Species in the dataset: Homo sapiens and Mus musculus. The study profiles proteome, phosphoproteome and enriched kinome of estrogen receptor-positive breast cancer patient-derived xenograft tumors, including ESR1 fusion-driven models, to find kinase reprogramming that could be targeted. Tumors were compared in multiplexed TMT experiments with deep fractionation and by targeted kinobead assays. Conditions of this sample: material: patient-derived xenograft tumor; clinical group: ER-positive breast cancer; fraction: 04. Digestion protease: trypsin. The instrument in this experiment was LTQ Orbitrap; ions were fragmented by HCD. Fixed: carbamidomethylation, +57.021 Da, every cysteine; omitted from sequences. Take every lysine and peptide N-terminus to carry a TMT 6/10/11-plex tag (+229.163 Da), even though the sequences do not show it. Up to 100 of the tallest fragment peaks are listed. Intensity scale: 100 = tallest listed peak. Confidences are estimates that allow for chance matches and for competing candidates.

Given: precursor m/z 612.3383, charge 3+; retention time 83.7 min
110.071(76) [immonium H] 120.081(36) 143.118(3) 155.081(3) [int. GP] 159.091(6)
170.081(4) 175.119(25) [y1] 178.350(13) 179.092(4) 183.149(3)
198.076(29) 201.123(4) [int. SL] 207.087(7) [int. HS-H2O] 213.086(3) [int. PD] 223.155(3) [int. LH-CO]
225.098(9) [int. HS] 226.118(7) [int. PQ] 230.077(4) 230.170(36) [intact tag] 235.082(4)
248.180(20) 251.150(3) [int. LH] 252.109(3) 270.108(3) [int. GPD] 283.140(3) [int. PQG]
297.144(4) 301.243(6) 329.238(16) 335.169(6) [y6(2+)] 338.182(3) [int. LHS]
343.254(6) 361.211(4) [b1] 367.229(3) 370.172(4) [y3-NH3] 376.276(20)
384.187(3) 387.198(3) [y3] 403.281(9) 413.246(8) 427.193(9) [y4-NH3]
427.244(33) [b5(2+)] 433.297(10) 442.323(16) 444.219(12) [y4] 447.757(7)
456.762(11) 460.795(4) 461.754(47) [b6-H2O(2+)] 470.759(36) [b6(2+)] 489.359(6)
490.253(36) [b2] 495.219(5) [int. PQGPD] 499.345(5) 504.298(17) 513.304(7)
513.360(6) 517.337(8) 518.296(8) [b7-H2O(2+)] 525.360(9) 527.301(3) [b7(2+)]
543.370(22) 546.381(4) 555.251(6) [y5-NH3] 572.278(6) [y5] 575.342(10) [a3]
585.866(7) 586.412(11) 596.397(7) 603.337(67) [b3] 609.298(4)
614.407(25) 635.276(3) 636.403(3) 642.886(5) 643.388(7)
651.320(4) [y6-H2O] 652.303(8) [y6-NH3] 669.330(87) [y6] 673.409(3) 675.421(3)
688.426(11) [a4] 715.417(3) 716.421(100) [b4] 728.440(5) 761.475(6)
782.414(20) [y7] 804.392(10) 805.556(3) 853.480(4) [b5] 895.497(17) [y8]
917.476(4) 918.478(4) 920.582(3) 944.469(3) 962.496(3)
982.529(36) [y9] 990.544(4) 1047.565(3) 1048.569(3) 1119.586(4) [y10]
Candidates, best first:
1) MELLHSLLPQGPDR: 0.99
Molecular formula: C78[13C]4H136N21[15N]O23S | Precursor mass error: -2.4 ppm | Share of listed intensity explained: 62% | Cleavages seen: 12 of 13